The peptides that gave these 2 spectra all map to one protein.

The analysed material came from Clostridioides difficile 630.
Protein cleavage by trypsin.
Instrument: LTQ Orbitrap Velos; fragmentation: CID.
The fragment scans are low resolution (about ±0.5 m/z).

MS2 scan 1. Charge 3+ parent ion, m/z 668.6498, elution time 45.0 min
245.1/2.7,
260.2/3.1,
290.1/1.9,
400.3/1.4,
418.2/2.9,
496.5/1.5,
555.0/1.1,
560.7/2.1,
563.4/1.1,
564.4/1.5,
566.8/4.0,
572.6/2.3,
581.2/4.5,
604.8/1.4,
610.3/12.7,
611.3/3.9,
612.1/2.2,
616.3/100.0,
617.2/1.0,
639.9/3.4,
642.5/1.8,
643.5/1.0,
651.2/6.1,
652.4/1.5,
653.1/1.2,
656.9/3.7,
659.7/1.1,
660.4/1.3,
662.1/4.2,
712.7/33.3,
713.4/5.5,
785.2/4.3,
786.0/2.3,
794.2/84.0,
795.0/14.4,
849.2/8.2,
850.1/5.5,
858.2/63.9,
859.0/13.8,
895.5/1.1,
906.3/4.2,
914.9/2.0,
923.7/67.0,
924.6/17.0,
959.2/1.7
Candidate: SAMQYTTTEGYEPLREK [secure]
Peak annotations:
245.1/2.7 none,
260.2/3.1 none,
290.1/1.9 none,
400.3/1.4 none,
418.2/2.9 b4,
496.5/1.5 none,
555.0/1.1 none,
560.7/2.1 y9++,
563.4/1.1 none,
564.4/1.5 none,
566.8/4.0 none,
572.6/2.3 y14+++,
581.2/4.5 b5,
604.8/1.4 none,
610.3/12.7 y15-H2O+++ or y15-NH3+++,
611.3/3.9 none,
612.1/2.2 none,
616.3/100.0 y15+++,
617.2/1.0 none,
639.9/3.4 y16+++,
642.5/1.8 none,
643.5/1.0 none,
651.2/6.1 none,
652.4/1.5 none,
653.1/1.2 none,
656.9/3.7 none,
659.7/1.1 none,
660.4/1.3 none,
662.1/4.2 y11++,
712.7/33.3 y12++,
713.4/5.5 none,
785.2/4.3 none,
786.0/2.3 none,
794.2/84.0 y13++,
795.0/14.4 none,
849.2/8.2 y14-H2O++ or y14-NH3++,
850.1/5.5 none,
858.2/63.9 y14++,
859.0/13.8 none,
895.5/1.1 none,
906.3/4.2 none,
914.9/2.0 none,
923.7/67.0 y15++,
924.6/17.0 none,
959.2/1.7 none

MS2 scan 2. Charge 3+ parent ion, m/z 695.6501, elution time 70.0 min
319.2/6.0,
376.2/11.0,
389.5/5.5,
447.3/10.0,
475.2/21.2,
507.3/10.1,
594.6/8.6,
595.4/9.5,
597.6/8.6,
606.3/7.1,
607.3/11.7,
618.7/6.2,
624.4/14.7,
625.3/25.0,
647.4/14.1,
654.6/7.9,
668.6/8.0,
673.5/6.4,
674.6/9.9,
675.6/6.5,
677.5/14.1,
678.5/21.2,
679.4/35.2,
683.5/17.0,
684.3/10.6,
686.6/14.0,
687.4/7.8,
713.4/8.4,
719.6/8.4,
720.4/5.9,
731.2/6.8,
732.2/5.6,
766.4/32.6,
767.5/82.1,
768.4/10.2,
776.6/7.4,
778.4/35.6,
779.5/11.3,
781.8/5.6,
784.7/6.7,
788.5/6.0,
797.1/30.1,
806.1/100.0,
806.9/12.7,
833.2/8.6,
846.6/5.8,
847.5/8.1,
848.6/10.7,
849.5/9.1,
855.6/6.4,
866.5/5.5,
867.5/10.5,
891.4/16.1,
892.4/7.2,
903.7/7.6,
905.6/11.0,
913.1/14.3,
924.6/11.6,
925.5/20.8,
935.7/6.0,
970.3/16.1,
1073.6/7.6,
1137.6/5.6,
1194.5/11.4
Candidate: FIDVPTDSDGM[+15.9949]IMEELEK [secure]
Peak annotations:
319.2/6.0 none,
376.2/11.0 b3,
389.5/5.5 none,
447.3/10.0 a4,
475.2/21.2 b4,
507.3/10.1 none,
594.6/8.6 none,
595.4/9.5 none,
597.6/8.6 none,
606.3/7.1 none,
607.3/11.7 none,
618.7/6.2 none,
624.4/14.7 none,
625.3/25.0 none,
647.4/14.1 y5,
654.6/7.9 b12++,
668.6/8.0 none,
673.5/6.4 none,
674.6/9.9 none,
675.6/6.5 none,
677.5/14.1 none,
678.5/21.2 none,
679.4/35.2 none,
683.5/17.0 none,
684.3/10.6 none,
686.6/14.0 none,
687.4/7.8 none,
713.4/8.4 none,
719.6/8.4 none,
720.4/5.9 none,
731.2/6.8 none,
732.2/5.6 none,
766.4/32.6 none,
767.5/82.1 none,
768.4/10.2 none,
776.6/7.4 none,
778.4/35.6 y6,
779.5/11.3 y6 isotope,
781.8/5.6 none,
784.7/6.7 none,
788.5/6.0 b7,
797.1/30.1 y14-H2O++,
806.1/100.0 y14++,
806.9/12.7 none,
833.2/8.6 none,
846.6/5.8 y15-H2O++,
847.5/8.1 a8,
848.6/10.7 none,
849.5/9.1 none,
855.6/6.4 y15++,
866.5/5.5 none,
867.5/10.5 none,
891.4/16.1 y7,
892.4/7.2 y7 isotope,
903.7/7.6 none,
905.6/11.0 b16++,
913.1/14.3 y16++,
924.6/11.6 none,
925.5/20.8 none,
935.7/6.0 none,
970.3/16.1 b17++,
1073.6/7.6 none,
1137.6/5.6 none,
1194.5/11.4 b11

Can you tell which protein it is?
Aminotransferase (CD630_36640, Q181R8).

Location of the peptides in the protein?
SAMQYTTTEGYEPLREK (61-77), FIDVPTDSDGMIMEELEK (140-157).

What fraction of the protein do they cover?
They cover 9% of the protein, 35 of its 398 residues.